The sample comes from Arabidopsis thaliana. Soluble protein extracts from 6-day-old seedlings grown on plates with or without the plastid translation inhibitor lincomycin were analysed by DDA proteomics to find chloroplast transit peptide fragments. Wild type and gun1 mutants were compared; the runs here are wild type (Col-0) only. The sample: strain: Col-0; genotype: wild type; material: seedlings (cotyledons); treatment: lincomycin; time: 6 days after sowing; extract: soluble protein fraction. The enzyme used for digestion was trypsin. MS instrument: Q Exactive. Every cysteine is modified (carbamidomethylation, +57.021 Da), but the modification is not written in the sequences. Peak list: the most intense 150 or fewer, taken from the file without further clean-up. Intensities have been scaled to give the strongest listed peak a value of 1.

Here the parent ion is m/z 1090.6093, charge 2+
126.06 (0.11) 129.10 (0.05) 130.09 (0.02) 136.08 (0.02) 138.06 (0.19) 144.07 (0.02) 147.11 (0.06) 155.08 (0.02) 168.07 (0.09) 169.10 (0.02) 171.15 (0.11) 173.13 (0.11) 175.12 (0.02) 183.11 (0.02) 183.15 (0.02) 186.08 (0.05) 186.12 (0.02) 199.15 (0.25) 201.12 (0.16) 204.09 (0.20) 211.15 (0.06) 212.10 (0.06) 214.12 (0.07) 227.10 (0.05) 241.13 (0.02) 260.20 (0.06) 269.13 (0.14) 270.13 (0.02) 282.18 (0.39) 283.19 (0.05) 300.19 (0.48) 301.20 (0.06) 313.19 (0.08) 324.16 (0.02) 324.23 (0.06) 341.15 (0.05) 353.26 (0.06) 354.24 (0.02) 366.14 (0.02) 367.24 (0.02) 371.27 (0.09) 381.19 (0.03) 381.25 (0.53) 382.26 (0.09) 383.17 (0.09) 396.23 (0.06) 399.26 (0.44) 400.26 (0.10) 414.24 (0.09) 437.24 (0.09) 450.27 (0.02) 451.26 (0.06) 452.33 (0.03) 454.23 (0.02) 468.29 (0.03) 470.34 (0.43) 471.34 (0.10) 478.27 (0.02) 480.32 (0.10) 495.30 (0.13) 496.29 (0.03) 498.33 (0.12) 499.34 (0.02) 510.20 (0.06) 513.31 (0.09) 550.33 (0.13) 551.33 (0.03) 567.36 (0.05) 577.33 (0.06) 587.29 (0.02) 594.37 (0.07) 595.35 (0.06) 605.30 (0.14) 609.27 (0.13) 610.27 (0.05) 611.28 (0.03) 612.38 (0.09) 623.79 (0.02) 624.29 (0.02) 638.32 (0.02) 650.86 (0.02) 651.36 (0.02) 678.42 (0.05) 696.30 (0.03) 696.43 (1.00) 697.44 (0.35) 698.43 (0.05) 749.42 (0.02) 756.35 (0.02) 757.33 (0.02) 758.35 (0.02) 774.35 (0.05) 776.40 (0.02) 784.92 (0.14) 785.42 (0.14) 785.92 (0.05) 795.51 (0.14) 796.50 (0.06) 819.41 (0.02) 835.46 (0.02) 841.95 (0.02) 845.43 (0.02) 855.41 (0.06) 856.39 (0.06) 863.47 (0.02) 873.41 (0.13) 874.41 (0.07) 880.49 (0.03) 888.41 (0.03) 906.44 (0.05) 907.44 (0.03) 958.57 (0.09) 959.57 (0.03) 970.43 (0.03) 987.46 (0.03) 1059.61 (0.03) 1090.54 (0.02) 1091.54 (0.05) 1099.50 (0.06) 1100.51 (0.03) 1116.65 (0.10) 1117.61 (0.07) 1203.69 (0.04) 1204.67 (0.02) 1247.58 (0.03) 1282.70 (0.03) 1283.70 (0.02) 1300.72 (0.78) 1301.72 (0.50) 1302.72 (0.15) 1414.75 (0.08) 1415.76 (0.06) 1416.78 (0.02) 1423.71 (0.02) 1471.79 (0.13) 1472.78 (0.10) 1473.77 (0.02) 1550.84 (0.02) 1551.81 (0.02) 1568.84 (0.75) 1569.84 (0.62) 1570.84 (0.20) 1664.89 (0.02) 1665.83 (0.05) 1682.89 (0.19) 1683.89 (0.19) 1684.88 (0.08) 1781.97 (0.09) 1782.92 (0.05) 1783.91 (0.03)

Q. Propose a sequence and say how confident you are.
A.
* VVTVVNPGNPSGTYVPEPLLK	almost certain

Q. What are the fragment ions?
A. y6 = 696.43 | y12 = 1300.72 | y15 = 1568.84 | y15 M+1 = 1569.84 | b4-H2O = 381.25 | y12 M+1 = 1301.72 | b3 = 300.19 | b4 = 399.26 | y4 = 470.34 | b3-H2O = 282.18 | y6 M+1 = 697.44 | b2 = 199.15 | y15 M+2 = 1570.84 | y16 = 1682.89 | y16 M+1 = 1683.89 | VT internal = 201.12 | y12 M+2 = 1302.72 | y15++ = 784.92 | y15++ M+1 = 785.42 | NPG internal = 269.13 | y7 = 795.51 | PSGTYV internal = 605.30 | PEPLL internal = 550.33 | y14 = 1471.79 | b5 = 498.33 | a2 = 171.15 | VT-CO internal = 173.13 | b5-H2O = 480.32 | y10 = 1116.65 | y4 M+1 = 471.34 | y14 M+1 = 1472.78 | b4 M+1 = 400.26 | b6 = 612.38 | NPGN internal = 383.17 | y8 = 958.57 | a4 = 371.27 | TVVN internal = 414.24 | PEPL internal = 437.24 | b4-H2O M+1 = 382.26 | VVN internal = 313.19 | y13 = 1414.75 | VN internal = 214.12 | b6-H2O = 594.37 | b6-NH3 = 595.35 | PLL internal = 324.23 | NP internal = 212.10 | y13 M+1 = 1415.76 | b3 M+1 = 301.20 | y2 = 260.20 | y1 = 147.11 | PL internal = 211.15 | y6 M+2 = 698.43 | PE internal = 227.10 | b3-H2O M+1 = 283.19 | y15++ M+2 = 785.92 | y6-H2O = 678.42 | y1-H2O = 129.10 | y9 = 1059.61 | y12-H2O = 1282.70 | y4-H2O = 452.33 | PEPLL internal M+1 = 551.33 | b9 = 880.49 | y8 M+1 = 959.57 | y15-NH3++ = 776.40 | y15-H2O = 1550.84 | y12++ = 650.86 | y16++ = 841.95 | PEP internal = 324.16 | b5 M+1 = 499.34 | PL-CO internal = 183.15 | b9-NH3 = 863.47 | y12-H2O M+1 = 1283.70 | y15-NH3 = 1551.81 | y12++ M+1 = 651.36 | VT-H2O internal = 183.11 | y16-H2O = 1664.89 | y1-NH3 = 130.09 | VN-CO internal = 186.12 | PG internal = 155.08 | b8-NH3 = 749.42 | imm(Y) = 136.08 | NPG internal M+1 = 270.13

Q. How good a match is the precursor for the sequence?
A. From the calculated m/z, 1090.6017, an error of +7.0 ppm follows.

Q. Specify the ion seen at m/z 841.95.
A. The ion y16++ gives the peak at m/z 841.95; it corresponds to the last 16 residues (NPGNPSGTYVPEPLLK), charge 2+.

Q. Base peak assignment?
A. What appears at m/z 696.43 is y6, namely the last 6 residues (PEPLLK), charge 1+.